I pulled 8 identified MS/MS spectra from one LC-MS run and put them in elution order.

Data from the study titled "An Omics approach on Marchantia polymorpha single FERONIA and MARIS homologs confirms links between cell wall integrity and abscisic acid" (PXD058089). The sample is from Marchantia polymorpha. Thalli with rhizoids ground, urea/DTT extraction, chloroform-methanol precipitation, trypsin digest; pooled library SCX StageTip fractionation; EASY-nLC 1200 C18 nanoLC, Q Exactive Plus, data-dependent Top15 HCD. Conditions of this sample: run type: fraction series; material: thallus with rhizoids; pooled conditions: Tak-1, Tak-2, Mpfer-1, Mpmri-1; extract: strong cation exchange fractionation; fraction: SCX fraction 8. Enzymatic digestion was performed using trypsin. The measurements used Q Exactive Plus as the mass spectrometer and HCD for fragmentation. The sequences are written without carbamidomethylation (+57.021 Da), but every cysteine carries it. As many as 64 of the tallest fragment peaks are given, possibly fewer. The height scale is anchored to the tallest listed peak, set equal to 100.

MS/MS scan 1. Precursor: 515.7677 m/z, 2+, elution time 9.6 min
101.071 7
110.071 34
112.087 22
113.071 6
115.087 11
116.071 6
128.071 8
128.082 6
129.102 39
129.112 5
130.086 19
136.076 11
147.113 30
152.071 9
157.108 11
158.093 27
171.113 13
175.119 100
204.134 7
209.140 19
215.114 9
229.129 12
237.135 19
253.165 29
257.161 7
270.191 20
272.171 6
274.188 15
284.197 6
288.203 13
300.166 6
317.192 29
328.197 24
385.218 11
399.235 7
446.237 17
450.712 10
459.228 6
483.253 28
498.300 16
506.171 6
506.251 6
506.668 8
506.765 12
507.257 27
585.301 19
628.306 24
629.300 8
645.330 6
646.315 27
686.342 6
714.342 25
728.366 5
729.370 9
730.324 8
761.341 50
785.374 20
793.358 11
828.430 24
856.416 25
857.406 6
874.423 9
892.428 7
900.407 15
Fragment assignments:
* 175.119 = y1
* 317.192 = y3
* 446.237 = y4
* 646.315 = y6
* 761.341 = y7
* 459.228 = y8 2+
* 270.191 = b2
* 385.218 = b3
* 585.301 = b5
* 714.342 = b6
* 785.374 = b7
* 856.416 = b8
* 157.108 = y1-H2O
* 158.093 = y1-NH3
* 229.129 = y2-NH3
* 300.166 = y3-NH3
* 628.306 = y6-H2O
* 900.407 = y8-NH3
* 450.712 = y8-NH3 2+
* 253.165 = b2-NH3
* 686.342 = a6
* 506.765 = precursor-H2O 2+
* 507.257 = precursor-NH3 2+
* 112.087 = Imm-R-NH3
* 129.112 = Imm-R
Possible sequences: {"IRDAEEAAR": "almost certain"}
Formula: C41H71N15O16
Explained intensity: 53%
Backbone bonds with an ion: 7 of 8
Precursor neutral mass: 1029.521 Da
Order not shown by the fragments: A4-E5

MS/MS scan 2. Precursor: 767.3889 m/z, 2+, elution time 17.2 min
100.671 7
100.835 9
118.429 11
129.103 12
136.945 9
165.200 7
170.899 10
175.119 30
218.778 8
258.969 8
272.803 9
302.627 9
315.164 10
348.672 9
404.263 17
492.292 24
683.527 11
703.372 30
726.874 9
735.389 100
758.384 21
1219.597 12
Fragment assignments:
* 175.119 = y1
* 404.263 = y3
* 703.372 = y6
* 1219.597 = y12
* 315.164 = b3
* 735.389 = precursor-CH4SO 2+
* 758.384 = precursor-H2O 2+
Possible sequences: {"KADGAGM[+15.9949]ALPSDTKR": "highly likely"}
Formula: C62H108N20O23S
Explained intensity: 59%
Backbone bonds with an ion: 4 of 14
Precursor neutral mass: 1532.763 Da
Order not shown by the fragments: K1-D3, G4-L9, P10-D12, T13-K14

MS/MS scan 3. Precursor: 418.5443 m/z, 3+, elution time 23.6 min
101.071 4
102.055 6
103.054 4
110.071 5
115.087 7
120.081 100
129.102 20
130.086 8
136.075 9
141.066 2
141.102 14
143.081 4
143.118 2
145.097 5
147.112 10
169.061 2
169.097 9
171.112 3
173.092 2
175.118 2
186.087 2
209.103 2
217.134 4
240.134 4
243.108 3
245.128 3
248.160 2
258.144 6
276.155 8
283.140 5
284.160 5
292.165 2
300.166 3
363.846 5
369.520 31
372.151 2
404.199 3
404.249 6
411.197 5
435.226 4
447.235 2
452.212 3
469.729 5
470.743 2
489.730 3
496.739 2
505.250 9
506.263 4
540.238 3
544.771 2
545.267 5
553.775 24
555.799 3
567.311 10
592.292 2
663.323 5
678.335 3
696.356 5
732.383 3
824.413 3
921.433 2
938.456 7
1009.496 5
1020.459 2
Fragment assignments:
* 147.112 = y1
* 276.155 = y2
* 404.249 = y3
* 567.311 = y4
* 284.160 = y4 2+
* 696.356 = y5
* 824.413 = y6
* 938.456 = y7
* 469.729 = y7 2+
* 1009.496 = y8
* 505.250 = y8 2+
* 553.775 = y9 2+
* 369.520 = y9 3+
* 245.128 = b2
* 129.102 = y1-H2O
* 130.086 = y1-NH3
* 258.144 = y2-H2O
* 404.199 = y6-NH3 2+
* 921.433 = y7-NH3
* 496.739 = y8-NH3 2+
* 544.771 = y9-H2O 2+
* 545.267 = y9-NH3 2+
* 217.134 = a2
* 141.102 = internal-PA-CO
* 169.097 = internal-PA
* 186.087 = internal-AN
* 243.108 = internal-NQ
* 283.140 = internal-PAN
* 292.165 = internal-YK
* 372.151 = internal-NQE
* 411.197 = internal-PANQ
* 540.238 = internal-PANQE
* 101.071 = Imm-Q
* 102.055 = Imm-E
* 120.081 = Imm-F
* 136.075 = Imm-Y
Possible sequences: {"FPANQEYKEK": "almost certain"}
Formula: C57H84N14O18
Explained intensity: 79%
Backbone bonds with an ion: 9 of 9
Precursor neutral mass: 1252.611 Da
Order not shown by the fragments: none

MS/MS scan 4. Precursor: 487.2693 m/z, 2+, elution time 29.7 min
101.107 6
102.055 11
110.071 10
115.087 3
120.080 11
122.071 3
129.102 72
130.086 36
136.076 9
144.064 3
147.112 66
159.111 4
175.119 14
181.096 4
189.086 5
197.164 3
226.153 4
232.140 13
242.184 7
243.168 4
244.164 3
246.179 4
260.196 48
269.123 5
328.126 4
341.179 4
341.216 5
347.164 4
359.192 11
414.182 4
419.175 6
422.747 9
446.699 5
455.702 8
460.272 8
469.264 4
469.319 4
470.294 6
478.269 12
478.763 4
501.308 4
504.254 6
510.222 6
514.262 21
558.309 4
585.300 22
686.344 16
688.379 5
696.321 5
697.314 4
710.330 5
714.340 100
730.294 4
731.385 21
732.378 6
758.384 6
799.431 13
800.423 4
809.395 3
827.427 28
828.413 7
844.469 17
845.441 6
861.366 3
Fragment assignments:
* 147.112 = y1
* 260.196 = y2
* 460.272 = y4
* 688.379 = y6
* 422.747 = y7 2+
* 514.262 = b4
* 585.300 = b5
* 714.340 = b6
* 827.427 = b7
* 129.102 = y1-H2O
* 130.086 = y1-NH3
* 242.184 = y2-H2O
* 243.168 = y2-NH3
* 269.123 = b2-NH3
* 696.321 = b6-H2O
* 697.314 = b6-NH3
* 102.055 = a1
* 686.344 = a6
* 799.431 = a7
* 478.269 = precursor-H2O 2+
* 101.107 = Imm-K
Possible sequences: {"ERLDAELK": "almost certain"}
Formula: C41H72N12O15
Explained intensity: 65%
Backbone bonds with an ion: 6 of 7
Precursor neutral mass: 972.524 Da
Order not shown by the fragments: L3-D4

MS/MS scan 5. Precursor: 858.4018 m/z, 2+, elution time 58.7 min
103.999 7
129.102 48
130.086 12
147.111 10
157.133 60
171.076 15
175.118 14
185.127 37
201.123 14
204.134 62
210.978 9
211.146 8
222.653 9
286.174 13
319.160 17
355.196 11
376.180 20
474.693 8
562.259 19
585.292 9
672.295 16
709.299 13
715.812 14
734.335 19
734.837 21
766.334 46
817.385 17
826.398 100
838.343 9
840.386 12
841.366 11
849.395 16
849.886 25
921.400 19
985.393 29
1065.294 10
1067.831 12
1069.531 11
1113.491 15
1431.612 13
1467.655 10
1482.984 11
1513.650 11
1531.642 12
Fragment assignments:
* 147.111 = y1
* 204.134 = y2
* 319.160 = y3
* 376.180 = y4
* 562.259 = y5
* 709.299 = y6
* 838.343 = y7
* 985.393 = y8
* 1113.491 = y9
* 672.295 = y11 2+
* 715.812 = y12 2+
* 766.334 = y13 2+
* 185.127 = b2
* 286.174 = b3
* 129.102 = y1-H2O
* 130.086 = y1-NH3
* 921.400 = y8-CH4SO
* 1513.650 = y13-H2O
* 734.335 = y13-CH4SO 2+
* 355.196 = b4-H2O
* 585.292 = b6-H2O
* 157.133 = a2
* 826.398 = precursor-CH4SO 2+
* 849.395 = precursor-H2O 2+
* 849.886 = precursor-NH3 2+
* 734.837 = y13-CH4SO 2+ isotope
Possible sequences: {"AITSTEKFEM[+15.9949]WGDGK": "almost certain"}
Formula: C75H114N18O26S
Explained intensity: 77%
Backbone bonds with an ion: 12 of 14
Precursor neutral mass: 1714.789 Da
Order not shown by the fragments: A1-I2, T5-E6

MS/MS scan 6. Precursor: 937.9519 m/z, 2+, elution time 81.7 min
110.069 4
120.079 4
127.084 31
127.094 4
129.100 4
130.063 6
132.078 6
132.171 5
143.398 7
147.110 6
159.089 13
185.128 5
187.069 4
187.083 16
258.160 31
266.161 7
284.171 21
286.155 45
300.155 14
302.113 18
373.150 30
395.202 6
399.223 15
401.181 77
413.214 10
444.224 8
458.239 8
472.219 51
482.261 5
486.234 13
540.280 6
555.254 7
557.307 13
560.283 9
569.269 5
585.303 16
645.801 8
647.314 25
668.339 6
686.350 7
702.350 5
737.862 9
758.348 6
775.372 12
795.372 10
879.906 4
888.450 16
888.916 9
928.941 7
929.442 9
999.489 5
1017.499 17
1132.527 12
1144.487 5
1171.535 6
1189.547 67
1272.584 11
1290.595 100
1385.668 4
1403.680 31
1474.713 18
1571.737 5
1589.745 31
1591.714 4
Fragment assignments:
* 284.171 = y2
* 413.214 = y3
* 560.283 = y4
* 647.314 = y5
* 775.372 = y6
* 888.450 = y7
* 1017.499 = y8
* 1132.527 = y9
* 1189.547 = y10
* 1290.595 = y11
* 645.801 = y11 2+
* 1403.680 = y12
* 702.350 = y12 2+
* 1474.713 = y13
* 737.862 = y13 2+
* 1589.745 = y14
* 795.372 = y14 2+
* 286.155 = b2
* 401.181 = b3
* 472.219 = b4
* 585.303 = b5
* 686.350 = b6
* 1591.714 = b14
* 266.161 = y2-H2O
* 395.202 = y3-H2O
* 758.348 = y6-NH3
* 999.489 = y8-H2O
* 1171.535 = y10-H2O
* 1272.584 = y11-H2O
* 1385.668 = y12-H2O
* 1571.737 = y14-H2O
* 879.906 = y15-NH3 2+
* 668.339 = b6-H2O
* 258.160 = a2
* 444.224 = a4
* 557.307 = a5
* 928.941 = precursor-H2O 2+
* 929.442 = precursor-NH3 2+
* 185.128 = internal-AL
* 187.069 = internal-DA
* 300.155 = internal-DAL
* 302.113 = internal-WD
* 373.150 = internal-WDA
* 486.234 = internal-WDAL
* 110.069 = Imm-H
* 120.079 = Imm-F
Possible sequences: {"VWDALTGDELQSFEHK": "almost certain"}
Formula: C84H123N21O28
Explained intensity: 84%
Backbone bonds with an ion: 13 of 15
Precursor neutral mass: 1873.889 Da
Order not shown by the fragments: V1-W2, H15-K16

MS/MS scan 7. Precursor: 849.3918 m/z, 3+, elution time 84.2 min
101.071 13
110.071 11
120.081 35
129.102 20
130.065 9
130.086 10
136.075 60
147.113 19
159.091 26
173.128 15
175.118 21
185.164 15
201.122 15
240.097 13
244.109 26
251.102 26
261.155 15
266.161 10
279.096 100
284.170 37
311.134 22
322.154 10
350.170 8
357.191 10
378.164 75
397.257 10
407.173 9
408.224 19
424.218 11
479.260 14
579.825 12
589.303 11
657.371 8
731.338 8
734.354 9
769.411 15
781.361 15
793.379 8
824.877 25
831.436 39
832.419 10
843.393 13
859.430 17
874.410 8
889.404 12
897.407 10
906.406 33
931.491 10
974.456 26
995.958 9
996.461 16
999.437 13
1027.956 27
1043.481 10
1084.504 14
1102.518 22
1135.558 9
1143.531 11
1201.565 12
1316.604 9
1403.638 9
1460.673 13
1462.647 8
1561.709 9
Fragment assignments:
* 147.113 = y1
* 284.170 = y2
* 397.257 = y3
* 657.371 = y5
* 859.430 = y7
* 974.456 = y8
* 1102.518 = y9
* 1201.565 = y10
* 1316.604 = y11
* 1403.638 = y12
* 1460.673 = y13
* 1561.709 = y14
* 781.361 = y14 2+
* 824.877 = y15 2+
* 906.406 = y16 2+
* 999.437 = y17 2+
* 1027.956 = y18 2+
* 1084.504 = y19 2+
* 279.096 = b2
* 378.164 = b3
* 734.354 = b6
* 897.407 = b7
* 129.102 = y1-H2O
* 130.086 = y1-NH3
* 266.161 = y2-H2O
* 874.410 = y16-CH4SO 2+
* 995.958 = y18-CH4SO 2+
* 251.102 = a2
* 350.170 = a3
* 244.109 = internal-GW
* 357.191 = internal-LGW
* 101.071 = Imm-Q
* 110.071 = Imm-H
* 136.075 = Imm-Y
* 159.091 = Imm-W
* 996.461 = y18-CH4SO 2+ isotope
Possible sequences: {"YDVLGWYSTGSDVQDSDM[+15.9949]LIHK isolated at M+1": "highly likely"}
Formula: C112H165N27O39S
Explained intensity: 66%
Backbone bonds with an ion: 18 of 21
Precursor neutral mass: 2545.154 Da (M+1 peak)
Order not shown by the fragments: Y1-D2, S16-D17, M18-L19

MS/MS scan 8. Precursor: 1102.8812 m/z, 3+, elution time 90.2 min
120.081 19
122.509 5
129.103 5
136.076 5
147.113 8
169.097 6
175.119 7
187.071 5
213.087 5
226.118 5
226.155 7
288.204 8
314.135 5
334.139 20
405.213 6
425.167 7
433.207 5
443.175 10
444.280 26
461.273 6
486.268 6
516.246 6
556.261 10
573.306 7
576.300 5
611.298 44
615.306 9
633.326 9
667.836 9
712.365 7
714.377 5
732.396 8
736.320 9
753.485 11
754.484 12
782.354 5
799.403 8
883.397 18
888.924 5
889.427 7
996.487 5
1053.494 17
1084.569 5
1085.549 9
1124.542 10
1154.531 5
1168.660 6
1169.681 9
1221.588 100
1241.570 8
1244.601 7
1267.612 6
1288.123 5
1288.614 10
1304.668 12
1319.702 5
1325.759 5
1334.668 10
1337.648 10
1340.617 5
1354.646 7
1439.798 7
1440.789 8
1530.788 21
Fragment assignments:
* 147.113 = y1
* 461.273 = y4
* 576.300 = y5
* 736.320 = y6
* 883.397 = y7
* 996.487 = y8
* 1053.494 = y9
* 1124.542 = y10
* 1221.588 = y11
* 611.298 = y11 2+
* 1334.668 = y12
* 667.836 = y12 2+
* 888.924 = y16 2+
* 1244.601 = y22 2+
* 1288.123 = y23 2+
* 1337.648 = y24 2+
* 187.071 = b2
* 334.139 = b3
* 433.207 = b4
* 633.326 = b6
* 732.396 = b7
* 1304.668 = b12
* 1530.788 = b14
* 129.103 = y1-H2O
* 615.306 = b6-H2O
* 714.377 = b7-H2O
* 405.213 = a4
* 169.097 = internal-PA
* 213.087 = internal-PD
* 226.118 = internal-PAG
* 226.155 = internal-PK
* 314.135 = internal-PDT
* 443.175 = internal-EPDT
* 486.268 = internal-PKPY
* 556.261 = internal-PDTEL
* 712.365 = internal-PKPYPE
* 120.081 = Imm-F
* 136.076 = Imm-Y
* 889.427 = y16 2+ isotope
* 1288.614 = y23 2+ isotope
Possible sequences: {"GEFVSLVSPKPYPEPDTELPAGLFCDQSVK": "almost certain"}
Formula: C150H228N34O48S
Explained intensity: 72%
Backbone bonds with an ion: 18 of 29
Precursor neutral mass: 3305.622 Da
Order not shown by the fragments: G1-E2, S5-L6, P9-Y12, P13-E14, P15-E18, Q27-V29